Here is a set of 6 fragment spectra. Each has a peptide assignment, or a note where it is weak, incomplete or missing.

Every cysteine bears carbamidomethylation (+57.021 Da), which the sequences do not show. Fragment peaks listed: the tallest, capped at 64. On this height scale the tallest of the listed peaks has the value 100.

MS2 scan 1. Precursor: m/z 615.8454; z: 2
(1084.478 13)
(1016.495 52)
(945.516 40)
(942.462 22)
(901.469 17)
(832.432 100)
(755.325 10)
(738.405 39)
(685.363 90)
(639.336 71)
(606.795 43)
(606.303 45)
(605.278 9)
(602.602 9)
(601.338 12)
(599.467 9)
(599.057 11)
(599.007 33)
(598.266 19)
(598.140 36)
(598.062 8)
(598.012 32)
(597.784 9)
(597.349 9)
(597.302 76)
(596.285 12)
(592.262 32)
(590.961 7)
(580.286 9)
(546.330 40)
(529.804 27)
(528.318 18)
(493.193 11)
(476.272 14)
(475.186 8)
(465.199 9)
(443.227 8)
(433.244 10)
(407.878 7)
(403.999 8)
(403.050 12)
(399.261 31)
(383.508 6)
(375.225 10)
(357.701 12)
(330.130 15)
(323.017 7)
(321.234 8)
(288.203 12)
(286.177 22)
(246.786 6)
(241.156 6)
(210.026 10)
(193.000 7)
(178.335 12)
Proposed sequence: TAIIFPGQGAQK
Certainty: 0.90
Fragment ions:
(1084.478 13) (n/a)
(1016.495 52) (n/a)
(945.516 40) (y9)
(942.462 22) (n/a)
(901.469 17) (n/a)
(832.432 100) (y8)
(755.325 10) (n/a)
(738.405 39) (n/a)
(685.363 90) (y7)
(639.336 71) (n/a)
(606.795 43) (n/a)
(606.303 45) (n/a)
(605.278 9) (n/a)
(602.602 9) (n/a)
(601.338 12) (n/a)
(599.467 9) (n/a)
(599.057 11) (n/a)
(599.007 33) (n/a)
(598.266 19) (n/a)
(598.140 36) (n/a)
(598.062 8) (n/a)
(598.012 32) (n/a)
(597.784 9) (n/a)
(597.349 9) (n/a)
(597.302 76) (n/a)
(596.285 12) (n/a)
(592.262 32) (n/a)
(590.961 7) (n/a)
(580.286 9) (n/a)
(546.330 40) (b5)
(529.804 27) (y10++)
(528.318 18) (b5-H2O)
(493.193 11) (n/a)
(476.272 14) (n/a)
(475.186 8) (n/a)
(465.199 9) (n/a)
(443.227 8) (n/a)
(433.244 10) (n/a)
(407.878 7) (n/a)
(403.999 8) (n/a)
(403.050 12) (n/a)
(399.261 31) (b4)
(383.508 6) (n/a)
(375.225 10) (n/a)
(357.701 12) (n/a)
(330.130 15) (n/a)
(323.017 7) (n/a)
(321.234 8) (n/a)
(288.203 12) (n/a)
(286.177 22) (b3)
(246.786 6) (n/a)
(241.156 6) (n/a)
(210.026 10) (n/a)
(193.000 7) (n/a)
(178.335 12) (n/a)

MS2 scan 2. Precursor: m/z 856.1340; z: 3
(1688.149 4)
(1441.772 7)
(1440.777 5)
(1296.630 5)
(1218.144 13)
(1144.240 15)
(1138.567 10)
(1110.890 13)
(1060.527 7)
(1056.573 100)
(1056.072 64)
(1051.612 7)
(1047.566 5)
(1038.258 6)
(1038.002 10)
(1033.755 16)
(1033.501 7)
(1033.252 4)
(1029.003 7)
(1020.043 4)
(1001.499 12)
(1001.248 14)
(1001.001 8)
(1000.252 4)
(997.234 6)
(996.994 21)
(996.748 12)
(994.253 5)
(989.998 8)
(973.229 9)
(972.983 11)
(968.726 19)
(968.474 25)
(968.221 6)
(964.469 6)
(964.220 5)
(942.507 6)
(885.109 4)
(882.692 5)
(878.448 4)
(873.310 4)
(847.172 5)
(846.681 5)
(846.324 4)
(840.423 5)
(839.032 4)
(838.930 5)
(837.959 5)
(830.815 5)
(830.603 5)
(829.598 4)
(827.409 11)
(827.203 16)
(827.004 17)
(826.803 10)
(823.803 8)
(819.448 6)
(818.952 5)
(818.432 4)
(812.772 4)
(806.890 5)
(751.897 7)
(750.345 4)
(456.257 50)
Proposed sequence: FVELNNITEPLAVTIQTNLPPSR
Certainty: 0.60
Other possibilities: another sequence or form, 0.40
Fragment ions:
(1688.149 4) (n/a)
(1441.772 7) (b13 13C)
(1440.777 5) (b13)
(1296.630 5) (n/a)
(1218.144 13) (n/a)
(1144.240 15) (n/a)
(1138.567 10) (n/a)
(1110.890 13) (n/a)
(1060.527 7) (b9)
(1056.573 100) (n/a)
(1056.072 64) (n/a)
(1051.612 7) (n/a)
(1047.566 5) (n/a)
(1038.258 6) (n/a)
(1038.002 10) (n/a)
(1033.755 16) (n/a)
(1033.501 7) (n/a)
(1033.252 4) (n/a)
(1029.003 7) (n/a)
(1020.043 4) (n/a)
(1001.499 12) (n/a)
(1001.248 14) (n/a)
(1001.001 8) (n/a)
(1000.252 4) (n/a)
(997.234 6) (n/a)
(996.994 21) (n/a)
(996.748 12) (n/a)
(994.253 5) (n/a)
(989.998 8) (n/a)
(973.229 9) (n/a)
(972.983 11) (n/a)
(968.726 19) (n/a)
(968.474 25) (n/a)
(968.221 6) (n/a)
(964.469 6) (n/a)
(964.220 5) (n/a)
(942.507 6) (n/a)
(885.109 4) (n/a)
(882.692 5) (n/a)
(878.448 4) (n/a)
(873.310 4) (n/a)
(847.172 5) (n/a)
(846.681 5) (n/a)
(846.324 4) (n/a)
(840.423 5) (n/a)
(839.032 4) (n/a)
(838.930 5) (n/a)
(837.959 5) (n/a)
(830.815 5) (n/a)
(830.603 5) (n/a)
(829.598 4) (n/a)
(827.409 11) (n/a)
(827.203 16) (n/a)
(827.004 17) (n/a)
(826.803 10) (n/a)
(823.803 8) (n/a)
(819.448 6) (n/a)
(818.952 5) (n/a)
(818.432 4) (n/a)
(812.772 4) (n/a)
(806.890 5) (n/a)
(751.897 7) (n/a)
(750.345 4) (n/a)
(456.257 50) (y4)

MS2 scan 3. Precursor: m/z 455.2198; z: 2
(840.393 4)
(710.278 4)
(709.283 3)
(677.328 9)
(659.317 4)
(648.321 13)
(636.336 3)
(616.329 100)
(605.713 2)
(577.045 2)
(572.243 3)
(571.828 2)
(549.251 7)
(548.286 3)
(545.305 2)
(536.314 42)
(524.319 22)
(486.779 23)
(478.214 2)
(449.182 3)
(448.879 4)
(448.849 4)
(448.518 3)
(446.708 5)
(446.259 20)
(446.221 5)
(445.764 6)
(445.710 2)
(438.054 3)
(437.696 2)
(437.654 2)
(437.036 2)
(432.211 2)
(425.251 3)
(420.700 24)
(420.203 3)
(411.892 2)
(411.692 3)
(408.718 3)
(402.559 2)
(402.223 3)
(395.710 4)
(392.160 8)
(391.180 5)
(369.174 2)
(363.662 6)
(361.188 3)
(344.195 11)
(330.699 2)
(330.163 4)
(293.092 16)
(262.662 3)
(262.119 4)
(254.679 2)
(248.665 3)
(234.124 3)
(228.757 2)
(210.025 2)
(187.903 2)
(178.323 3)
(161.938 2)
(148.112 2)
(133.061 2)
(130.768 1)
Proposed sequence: NFVASEDK
Certainty: 0.90
Fragment ions:
(840.393 4) (n/a)
(710.278 4) (n/a)
(709.283 3) (n/a)
(677.328 9) (n/a)
(659.317 4) (n/a)
(648.321 13) (y6)
(636.336 3) (n/a)
(616.329 100) (n/a)
(605.713 2) (n/a)
(577.045 2) (n/a)
(572.243 3) (n/a)
(571.828 2) (n/a)
(549.251 7) (y5)
(548.286 3) (n/a)
(545.305 2) (n/a)
(536.314 42) (n/a)
(524.319 22) (n/a)
(486.779 23) (n/a)
(478.214 2) (y4)
(449.182 3) (n/a)
(448.879 4) (n/a)
(448.849 4) (n/a)
(448.518 3) (n/a)
(446.708 5) (precursor-NH3++)
(446.259 20) (n/a)
(446.221 5) (n/a)
(445.764 6) (n/a)
(445.710 2) (n/a)
(438.054 3) (n/a)
(437.696 2) (n/a)
(437.654 2) (n/a)
(437.036 2) (n/a)
(432.211 2) (n/a)
(425.251 3) (n/a)
(420.700 24) (n/a)
(420.203 3) (n/a)
(411.892 2) (n/a)
(411.692 3) (n/a)
(408.718 3) (n/a)
(402.559 2) (n/a)
(402.223 3) (n/a)
(395.710 4) (n/a)
(392.160 8) (n/a)
(391.180 5) (y3)
(369.174 2) (n/a)
(363.662 6) (n/a)
(361.188 3) (b3)
(344.195 11) (n/a)
(330.699 2) (n/a)
(330.163 4) (n/a)
(293.092 16) (n/a)
(262.662 3) (n/a)
(262.119 4) (b2)
(254.679 2) (n/a)
(248.665 3) (n/a)
(234.124 3) (a2)
(228.757 2) (n/a)
(210.025 2) (n/a)
(187.903 2) (n/a)
(178.323 3) (n/a)
(161.938 2) (n/a)
(148.112 2) (n/a)
(133.061 2) (n/a)
(130.768 1) (n/a)

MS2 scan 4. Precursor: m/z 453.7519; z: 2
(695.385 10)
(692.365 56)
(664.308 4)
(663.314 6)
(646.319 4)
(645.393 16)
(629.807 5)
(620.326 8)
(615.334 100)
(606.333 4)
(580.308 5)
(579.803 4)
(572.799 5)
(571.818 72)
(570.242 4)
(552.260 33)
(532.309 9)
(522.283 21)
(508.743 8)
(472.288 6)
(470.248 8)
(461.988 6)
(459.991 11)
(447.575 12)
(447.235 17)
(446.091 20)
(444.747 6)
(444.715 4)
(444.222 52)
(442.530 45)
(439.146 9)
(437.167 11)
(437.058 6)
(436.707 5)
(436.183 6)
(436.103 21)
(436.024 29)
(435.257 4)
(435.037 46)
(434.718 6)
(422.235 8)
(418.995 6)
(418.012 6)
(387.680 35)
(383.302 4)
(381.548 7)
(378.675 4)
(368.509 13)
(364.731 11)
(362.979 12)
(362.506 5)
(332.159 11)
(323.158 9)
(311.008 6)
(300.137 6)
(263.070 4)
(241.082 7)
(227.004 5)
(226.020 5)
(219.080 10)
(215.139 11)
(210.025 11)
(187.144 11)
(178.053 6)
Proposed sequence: TIMTELAK
Certainty: 0.75
Other possibilities: another sequence or form, 0.25
Fragment ions:
(695.385 10) (n/a)
(692.365 56) (y6)
(664.308 4) (n/a)
(663.314 6) (n/a)
(646.319 4) (n/a)
(645.393 16) (n/a)
(629.807 5) (n/a)
(620.326 8) (n/a)
(615.334 100) (n/a)
(606.333 4) (n/a)
(580.308 5) (n/a)
(579.803 4) (n/a)
(572.799 5) (n/a)
(571.818 72) (n/a)
(570.242 4) (n/a)
(552.260 33) (n/a)
(532.309 9) (n/a)
(522.283 21) (n/a)
(508.743 8) (n/a)
(472.288 6) (n/a)
(470.248 8) (n/a)
(461.988 6) (n/a)
(459.991 11) (n/a)
(447.575 12) (n/a)
(447.235 17) (b4)
(446.091 20) (n/a)
(444.747 6) (precursor-H2O++)
(444.715 4) (n/a)
(444.222 52) (n/a)
(442.530 45) (n/a)
(439.146 9) (n/a)
(437.167 11) (n/a)
(437.058 6) (n/a)
(436.707 5) (n/a)
(436.183 6) (n/a)
(436.103 21) (n/a)
(436.024 29) (n/a)
(435.257 4) (n/a)
(435.037 46) (n/a)
(434.718 6) (n/a)
(422.235 8) (n/a)
(418.995 6) (n/a)
(418.012 6) (n/a)
(387.680 35) (n/a)
(383.302 4) (n/a)
(381.548 7) (n/a)
(378.675 4) (n/a)
(368.509 13) (n/a)
(364.731 11) (n/a)
(362.979 12) (n/a)
(362.506 5) (n/a)
(332.159 11) (n/a)
(323.158 9) (n/a)
(311.008 6) (n/a)
(300.137 6) (n/a)
(263.070 4) (n/a)
(241.082 7) (n/a)
(227.004 5) (n/a)
(226.020 5) (n/a)
(219.080 10) (n/a)
(215.139 11) (b2)
(210.025 11) (n/a)
(187.144 11) (a2)
(178.053 6) (n/a)

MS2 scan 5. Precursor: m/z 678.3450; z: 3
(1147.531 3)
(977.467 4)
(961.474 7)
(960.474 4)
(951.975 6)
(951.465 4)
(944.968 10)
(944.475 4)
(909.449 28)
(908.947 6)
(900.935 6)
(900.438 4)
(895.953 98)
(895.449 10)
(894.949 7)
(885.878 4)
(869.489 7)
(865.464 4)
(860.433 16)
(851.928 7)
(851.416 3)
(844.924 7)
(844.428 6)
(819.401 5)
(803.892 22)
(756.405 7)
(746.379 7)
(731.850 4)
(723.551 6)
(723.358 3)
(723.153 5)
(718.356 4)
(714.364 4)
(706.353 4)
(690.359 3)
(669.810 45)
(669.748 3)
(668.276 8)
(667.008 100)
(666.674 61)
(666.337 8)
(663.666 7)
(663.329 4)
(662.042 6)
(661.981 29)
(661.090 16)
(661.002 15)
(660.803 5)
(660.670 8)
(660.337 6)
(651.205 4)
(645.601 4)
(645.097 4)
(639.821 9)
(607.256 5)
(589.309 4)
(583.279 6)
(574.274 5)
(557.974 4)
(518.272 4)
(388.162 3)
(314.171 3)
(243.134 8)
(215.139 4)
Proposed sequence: LEAIDGFHVEIDEATFVK
Certainty: 0.90
Protein's organism: Staphylococcus aureus
Fragment ions:
(1147.531 3) (n/a)
(977.467 4) (n/a)
(961.474 7) (n/a)
(960.474 4) (y17++)
(951.975 6) (y17-H2O++ 13C)
(951.465 4) (y17-H2O++)
(944.968 10) (n/a)
(944.475 4) (n/a)
(909.449 28) (n/a)
(908.947 6) (n/a)
(900.935 6) (n/a)
(900.438 4) (n/a)
(895.953 98) (y16++)
(895.449 10) (n/a)
(894.949 7) (n/a)
(885.878 4) (n/a)
(869.489 7) (n/a)
(865.464 4) (n/a)
(860.433 16) (y15++)
(851.928 7) (y15-NH3++)
(851.416 3) (n/a)
(844.924 7) (n/a)
(844.428 6) (n/a)
(819.401 5) (n/a)
(803.892 22) (y14++)
(756.405 7) (n/a)
(746.379 7) (b7)
(731.850 4) (n/a)
(723.551 6) (n/a)
(723.358 3) (n/a)
(723.153 5) (n/a)
(718.356 4) (n/a)
(714.364 4) (n/a)
(706.353 4) (n/a)
(690.359 3) (n/a)
(669.810 45) (n/a)
(669.748 3) (n/a)
(668.276 8) (n/a)
(667.008 100) (n/a)
(666.674 61) (n/a)
(666.337 8) (n/a)
(663.666 7) (n/a)
(663.329 4) (n/a)
(662.042 6) (n/a)
(661.981 29) (n/a)
(661.090 16) (n/a)
(661.002 15) (n/a)
(660.803 5) (n/a)
(660.670 8) (n/a)
(660.337 6) (n/a)
(651.205 4) (n/a)
(645.601 4) (n/a)
(645.097 4) (n/a)
(639.821 9) (n/a)
(607.256 5) (n/a)
(589.309 4) (n/a)
(583.279 6) (n/a)
(574.274 5) (n/a)
(557.974 4) (n/a)
(518.272 4) (n/a)
(388.162 3) (n/a)
(314.171 3) (b3)
(243.134 8) (b2)
(215.139 4) (a2)

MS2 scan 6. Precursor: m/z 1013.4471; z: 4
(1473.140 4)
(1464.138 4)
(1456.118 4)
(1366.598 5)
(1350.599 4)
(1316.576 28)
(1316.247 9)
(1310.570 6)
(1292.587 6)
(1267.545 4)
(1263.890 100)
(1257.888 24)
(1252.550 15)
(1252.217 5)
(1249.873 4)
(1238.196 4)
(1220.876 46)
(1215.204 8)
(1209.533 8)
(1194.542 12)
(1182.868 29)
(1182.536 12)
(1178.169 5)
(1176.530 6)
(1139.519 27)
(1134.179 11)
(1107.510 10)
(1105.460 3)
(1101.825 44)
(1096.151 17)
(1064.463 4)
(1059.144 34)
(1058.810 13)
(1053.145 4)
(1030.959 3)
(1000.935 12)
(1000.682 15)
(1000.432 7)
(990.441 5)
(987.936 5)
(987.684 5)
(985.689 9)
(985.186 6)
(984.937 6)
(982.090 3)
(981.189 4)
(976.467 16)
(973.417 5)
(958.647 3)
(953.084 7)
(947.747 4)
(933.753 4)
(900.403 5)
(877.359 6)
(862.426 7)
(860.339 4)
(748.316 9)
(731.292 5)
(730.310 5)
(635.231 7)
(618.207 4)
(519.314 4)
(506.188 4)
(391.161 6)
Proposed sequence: NFEDEIEIDFTDSNHLAAHSNQSNQSMNNNDLTASK
Certainty: 0.90
Fragment ions:
(1473.140 4) (n/a)
(1464.138 4) (n/a)
(1456.118 4) (n/a)
(1366.598 5) (n/a)
(1350.599 4) (n/a)
(1316.576 28) (n/a)
(1316.247 9) (n/a)
(1310.570 6) (n/a)
(1292.587 6) (n/a)
(1267.545 4) (n/a)
(1263.890 100) (y34+++)
(1257.888 24) (n/a)
(1252.550 15) (n/a)
(1252.217 5) (n/a)
(1249.873 4) (n/a)
(1238.196 4) (n/a)
(1220.876 46) (y33+++)
(1215.204 8) (n/a)
(1209.533 8) (n/a)
(1194.542 12) (y11)
(1182.868 29) (y32+++ 13C)
(1182.536 12) (y32+++)
(1178.169 5) (b31+++)
(1176.530 6) (y11-H2O)
(1139.519 27) (y31+++)
(1134.179 11) (n/a)
(1107.510 10) (y10)
(1105.460 3) (b9)
(1101.825 44) (y30+++)
(1096.151 17) (n/a)
(1064.463 4) (n/a)
(1059.144 34) (y29+++ 13C)
(1058.810 13) (y29+++)
(1053.145 4) (n/a)
(1030.959 3) (y19++)
(1000.935 12) (n/a)
(1000.682 15) (n/a)
(1000.432 7) (n/a)
(990.441 5) (b8)
(987.936 5) (n/a)
(987.684 5) (n/a)
(985.689 9) (n/a)
(985.186 6) (y35++++ 13C)
(984.937 6) (y35++++)
(982.090 3) (b26+++)
(981.189 4) (n/a)
(976.467 16) (y9)
(973.417 5) (b8-NH3)
(958.647 3) (n/a)
(953.084 7) (b25+++)
(947.747 4) (n/a)
(933.753 4) (y26+++)
(900.403 5) (n/a)
(877.359 6) (b7)
(862.426 7) (y8)
(860.339 4) (b7-NH3)
(748.316 9) (b6)
(731.292 5) (b6-NH3)
(730.310 5) (b6-H2O)
(635.231 7) (b5)
(618.207 4) (b5-NH3)
(519.314 4) (y5)
(506.188 4) (b4)
(391.161 6) (b3)

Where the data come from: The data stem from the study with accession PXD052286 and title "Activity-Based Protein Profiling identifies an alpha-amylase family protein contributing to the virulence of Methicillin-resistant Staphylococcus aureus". The sample analysed here came from Staphylococcus aureus. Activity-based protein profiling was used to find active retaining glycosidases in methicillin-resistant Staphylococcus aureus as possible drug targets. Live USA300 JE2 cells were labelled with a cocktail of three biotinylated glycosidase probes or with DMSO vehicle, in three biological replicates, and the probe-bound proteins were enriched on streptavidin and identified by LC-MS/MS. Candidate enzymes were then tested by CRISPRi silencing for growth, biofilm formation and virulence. Experimental condition: strain: USA300 JE2; material: cells; medium: tryptic soy agar with 100 mM MgCl2; time: 24 h growth; extract: streptavidin enrichment of probe-labelled proteins. Proteolysis was carried out with trypsin. Note that the data were acquired on LTQ Orbitrap with CID fragmentation.